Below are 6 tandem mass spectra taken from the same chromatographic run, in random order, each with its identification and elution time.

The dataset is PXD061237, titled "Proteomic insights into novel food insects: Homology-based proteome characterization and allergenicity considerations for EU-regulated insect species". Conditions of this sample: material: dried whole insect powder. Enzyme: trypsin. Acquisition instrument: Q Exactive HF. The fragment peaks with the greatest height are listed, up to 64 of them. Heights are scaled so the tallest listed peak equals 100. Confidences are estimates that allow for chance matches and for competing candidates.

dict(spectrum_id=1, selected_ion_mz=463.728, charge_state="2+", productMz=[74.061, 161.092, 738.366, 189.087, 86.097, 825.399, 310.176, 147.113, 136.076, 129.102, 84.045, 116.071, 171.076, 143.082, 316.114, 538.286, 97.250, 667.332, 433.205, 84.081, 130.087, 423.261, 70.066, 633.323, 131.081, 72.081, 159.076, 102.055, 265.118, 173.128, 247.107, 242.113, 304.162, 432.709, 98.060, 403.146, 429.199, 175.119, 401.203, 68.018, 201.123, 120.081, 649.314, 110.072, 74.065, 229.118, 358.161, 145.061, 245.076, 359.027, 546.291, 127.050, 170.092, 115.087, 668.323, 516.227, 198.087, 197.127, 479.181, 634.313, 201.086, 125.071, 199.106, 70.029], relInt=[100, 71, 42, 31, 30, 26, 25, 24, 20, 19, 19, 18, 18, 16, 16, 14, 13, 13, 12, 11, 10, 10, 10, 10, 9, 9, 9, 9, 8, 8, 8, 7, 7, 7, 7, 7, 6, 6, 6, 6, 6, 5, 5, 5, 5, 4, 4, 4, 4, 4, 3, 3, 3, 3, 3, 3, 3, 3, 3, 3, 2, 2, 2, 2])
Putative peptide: TSAEDLYK
Confidence: confident
What each peak is: 74.061 is a1; 84.045 is immonium E-18; 84.081 is immonium K-17; 86.097 is immonium L/I; 102.055 is immonium E; 129.102 is y1-18; 130.087 is y1-17; 131.081 is int(SA-28); 136.076 is immonium Y; 147.113 is y1; 159.076 is int(SA); 161.092 is a2; 171.076 is b2-18; 189.087 is b2; 201.086 is int(AE); 201.123 is int(DL-28); 229.118 is int(DL); 242.113 is b3-18; 245.076 is int(ED); 310.176 is y2; 316.114 is int(AED); 358.161 is int(EDL); 403.146 is int(SAED); 423.261 is y3; 429.199 is int(AEDL); 538.286 is y4; 649.314 is y5-18; 667.332 is y5; 738.366 is y6; 825.399 is y7
Retention time: 8.5 min

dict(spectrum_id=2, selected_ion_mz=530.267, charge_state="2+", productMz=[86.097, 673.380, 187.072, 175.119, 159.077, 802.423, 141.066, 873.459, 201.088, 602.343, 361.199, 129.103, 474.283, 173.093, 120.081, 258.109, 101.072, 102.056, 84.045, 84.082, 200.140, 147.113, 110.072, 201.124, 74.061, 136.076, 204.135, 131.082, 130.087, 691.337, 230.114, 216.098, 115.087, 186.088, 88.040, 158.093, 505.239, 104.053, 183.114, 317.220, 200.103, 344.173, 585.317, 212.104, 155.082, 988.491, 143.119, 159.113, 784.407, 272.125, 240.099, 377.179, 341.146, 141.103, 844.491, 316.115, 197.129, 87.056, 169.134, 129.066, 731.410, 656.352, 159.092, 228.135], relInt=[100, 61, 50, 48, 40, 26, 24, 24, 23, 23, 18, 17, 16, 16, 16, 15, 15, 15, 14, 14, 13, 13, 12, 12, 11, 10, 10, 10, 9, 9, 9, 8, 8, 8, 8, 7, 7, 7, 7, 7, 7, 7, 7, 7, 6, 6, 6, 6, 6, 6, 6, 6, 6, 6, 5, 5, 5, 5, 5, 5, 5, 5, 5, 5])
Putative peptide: AN(+0.98)AEAQLWR
Confidence: confident
What each peak is: 84.045 is immonium E-18; 86.097 is immonium L/I; 101.072 is immonium Q; 102.056 is immonium E; 158.093 is y1-17; 159.077 is a2; 159.092 is immonium W; 173.093 is int(AE-28); 175.119 is y1; 187.072 is b2; 200.103 is int(AQ); 201.088 is int(AE); 230.114 is a3; 240.099 is b3-18; 258.109 is b3; 272.125 is int(AEA); 316.115 is int(N(+0.98)AE); 344.173 is y2-17; 361.199 is y2; 474.283 is y3; 585.317 is y4-17; 602.343 is y4; 656.352 is y5-17; 673.380 is y5; 784.407 is y6-18; 802.423 is y6; 873.459 is y7; 988.491 is y8
Retention time: 25.5 min

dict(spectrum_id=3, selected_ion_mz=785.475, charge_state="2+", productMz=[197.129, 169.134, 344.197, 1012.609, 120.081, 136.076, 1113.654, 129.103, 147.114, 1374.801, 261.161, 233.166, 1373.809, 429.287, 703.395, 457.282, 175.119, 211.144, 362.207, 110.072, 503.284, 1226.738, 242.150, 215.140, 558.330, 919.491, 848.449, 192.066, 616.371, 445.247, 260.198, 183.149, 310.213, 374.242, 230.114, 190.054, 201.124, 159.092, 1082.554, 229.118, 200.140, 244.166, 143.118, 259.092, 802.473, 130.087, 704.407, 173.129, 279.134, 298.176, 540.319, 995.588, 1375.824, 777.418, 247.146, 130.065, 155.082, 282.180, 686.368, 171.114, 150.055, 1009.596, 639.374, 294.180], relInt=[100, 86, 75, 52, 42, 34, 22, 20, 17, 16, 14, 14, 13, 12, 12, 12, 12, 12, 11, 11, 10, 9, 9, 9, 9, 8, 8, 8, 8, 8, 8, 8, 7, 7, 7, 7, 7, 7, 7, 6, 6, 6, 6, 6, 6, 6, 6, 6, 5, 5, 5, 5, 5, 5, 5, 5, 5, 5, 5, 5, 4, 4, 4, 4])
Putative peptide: PVFLTPLVSLENLK
Confidence: confident
What each peak is: 120.081 is immonium F; 129.103 is y1-18; 130.087 is y1-17; 147.114 is y1; 169.134 is a2; 173.129 is int(SL-28); 183.149 is int(PL-28); 197.129 is b2; 201.124 is int(SL); 211.144 is int(PL); 215.140 is int(LT); 233.166 is int(FL-28); 247.146 is int(VF); 260.198 is y2; 261.161 is int(FL); 310.213 is int(PLV); 344.197 is b3; 362.207 is int(FLT); 374.242 is y3; 429.287 is a4; 457.282 is b4; 503.284 is y4; 540.319 is b5-18; 558.330 is b5; 616.371 is y5; 639.374 is int(PLVSLE); 686.368 is y6-17; 703.395 is y6; 802.473 is y7; 995.588 is y9-17; 1012.609 is y9; 1113.654 is y10; 1226.738 is y11; 1373.809 is y12; 1374.801 is y12 iso1
Retention time: 54.8 min

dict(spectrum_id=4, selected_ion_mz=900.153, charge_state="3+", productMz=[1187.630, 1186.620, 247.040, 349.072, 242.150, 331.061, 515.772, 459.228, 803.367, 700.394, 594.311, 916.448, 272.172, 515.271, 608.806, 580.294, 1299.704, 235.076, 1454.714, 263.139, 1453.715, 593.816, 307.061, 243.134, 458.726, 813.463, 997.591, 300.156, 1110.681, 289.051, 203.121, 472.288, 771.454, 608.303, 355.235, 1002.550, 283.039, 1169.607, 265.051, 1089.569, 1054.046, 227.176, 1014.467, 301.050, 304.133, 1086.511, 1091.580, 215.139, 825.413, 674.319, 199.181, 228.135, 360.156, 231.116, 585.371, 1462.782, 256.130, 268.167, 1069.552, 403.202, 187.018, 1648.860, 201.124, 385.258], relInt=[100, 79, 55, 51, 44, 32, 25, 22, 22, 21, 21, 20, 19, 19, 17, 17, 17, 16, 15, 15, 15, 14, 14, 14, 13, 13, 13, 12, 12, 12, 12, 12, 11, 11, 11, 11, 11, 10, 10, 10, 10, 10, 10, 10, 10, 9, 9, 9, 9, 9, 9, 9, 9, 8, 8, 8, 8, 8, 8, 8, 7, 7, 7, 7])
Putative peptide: (+57.02)-VM(+15.99)VDGVELLEGAILPSGSSWLSLPR
Confidence: fairly confident
What each peak is: 228.135 is y4-17^2; 242.150 is int(GAI); 272.172 is y2; 300.156 is int(LEG); 304.133 is b2; 355.235 is int(GAIL); 385.258 is y3; 403.202 is b3; 472.288 is y4; 585.371 is y5; 593.816 is y11^2; 674.319 is b6; 771.454 is y6; 803.367 is b7; 916.448 is b8; 1002.550 is y9; 1089.569 is y10; 1169.607 is y11-17; 1186.620 is y11; 1187.630 is y11 iso1; 1299.704 is y12
Retention time: 67.3 min

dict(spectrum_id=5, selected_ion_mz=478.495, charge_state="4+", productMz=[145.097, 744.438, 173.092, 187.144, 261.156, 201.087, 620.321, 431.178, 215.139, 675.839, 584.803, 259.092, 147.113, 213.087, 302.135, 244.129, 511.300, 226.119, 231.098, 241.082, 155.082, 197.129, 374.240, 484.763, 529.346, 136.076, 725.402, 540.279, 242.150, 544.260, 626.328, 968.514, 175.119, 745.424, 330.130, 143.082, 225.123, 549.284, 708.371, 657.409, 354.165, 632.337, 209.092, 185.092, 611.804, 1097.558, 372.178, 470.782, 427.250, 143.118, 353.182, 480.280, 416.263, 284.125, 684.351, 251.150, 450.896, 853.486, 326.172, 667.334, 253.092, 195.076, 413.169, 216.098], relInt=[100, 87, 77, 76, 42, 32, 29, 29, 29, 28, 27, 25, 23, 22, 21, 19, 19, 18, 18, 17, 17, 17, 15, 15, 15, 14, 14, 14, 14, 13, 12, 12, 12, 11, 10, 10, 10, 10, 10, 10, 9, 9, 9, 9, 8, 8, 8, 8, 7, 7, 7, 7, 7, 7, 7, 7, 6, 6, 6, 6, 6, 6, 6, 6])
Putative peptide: TAEELQAAEDKVN(+0.98)HLNK
Confidence: confident
What each peak is: 143.082 is int(AA); 145.097 is a2; 147.113 is y1; 155.082 is b2-18; 173.092 is b2; 201.087 is int(AE); 231.098 is int(EE-28); 241.082 is int(EE-18); 242.150 is int(LQ); 244.129 is y2-17; 251.150 is int(HL); 253.092 is int(N(+0.98)H); 259.092 is int(EE); 261.156 is y2; 284.125 is b3-18; 302.135 is b3; 330.130 is int(AEE); 354.165 is int(EEL-18); 372.178 is int(EEL); 374.240 is y3; 413.169 is b4-18; 427.250 is y7^2; 431.178 is b4; 484.763 is y8^2; 511.300 is y4; 540.279 is y9-18^2; 544.260 is b5; 549.284 is y9^2; 584.803 is y10^2; 611.804 is y11-17^2; 620.321 is y11^2; 626.328 is y5; 675.839 is y12-17^2; 684.351 is y12^2; 708.371 is y6-17; 725.402 is y6; 853.486 is y7; 968.514 is y8; 1097.558 is y9
Retention time: 26.3 min

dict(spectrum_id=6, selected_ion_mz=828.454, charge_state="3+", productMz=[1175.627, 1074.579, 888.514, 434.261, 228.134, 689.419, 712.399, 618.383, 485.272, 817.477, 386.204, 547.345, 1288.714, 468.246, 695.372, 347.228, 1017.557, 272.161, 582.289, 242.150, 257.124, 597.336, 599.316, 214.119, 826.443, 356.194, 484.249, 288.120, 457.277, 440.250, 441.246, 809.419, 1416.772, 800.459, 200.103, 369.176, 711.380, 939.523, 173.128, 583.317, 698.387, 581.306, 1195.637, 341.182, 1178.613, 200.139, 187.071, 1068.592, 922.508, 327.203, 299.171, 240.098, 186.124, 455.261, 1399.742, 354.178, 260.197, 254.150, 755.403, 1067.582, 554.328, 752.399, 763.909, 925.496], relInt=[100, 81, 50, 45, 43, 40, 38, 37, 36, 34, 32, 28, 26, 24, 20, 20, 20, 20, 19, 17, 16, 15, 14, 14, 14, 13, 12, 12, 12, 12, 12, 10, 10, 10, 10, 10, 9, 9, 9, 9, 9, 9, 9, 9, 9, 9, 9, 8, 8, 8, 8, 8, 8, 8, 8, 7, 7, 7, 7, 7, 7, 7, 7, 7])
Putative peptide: SALNVNIGGLQQLTGEAQAALSSIK
Confidence: confident
What each peak is: 186.124 is int(NV-28); 187.071 is int(GE); 200.103 is int(AQ); 200.139 is int(LN-28); 214.119 is int(NV); 228.134 is int(LN); 242.150 is int(LQ); 254.150 is b3-18; 257.124 is int(QQ); 260.197 is y2; 272.161 is b3; 288.120 is int(TGE); 299.171 is int(ALN); 327.203 is int(LNV); 347.228 is y3; 356.194 is int(GGLQ); 369.176 is b4-17; 386.204 is b4; 434.261 is y4; 441.246 is int(LNVN); 457.277 is a5; 468.246 is b5-17; 485.272 is b5; 547.345 is y5; 581.306 is b6-18; 582.289 is b6-17; 599.316 is b6; 618.383 is y6; 689.419 is y7; 695.372 is b7-17; 712.399 is b7; 752.399 is b8-17; 763.909 is y15-18^2; 800.459 is y8-17; 809.419 is b9-17; 817.477 is y8; 826.443 is b9; 888.514 is y9; 922.508 is b10-17; 939.523 is b10; 1017.557 is y10; 1067.582 is b11; 1068.592 is b11 iso1; 1074.579 is y11; 1175.627 is y12; 1178.613 is b12-17; 1195.637 is b12; 1288.714 is y13; 1399.742 is y14-17; 1416.772 is y14
Retention time: 12.7 min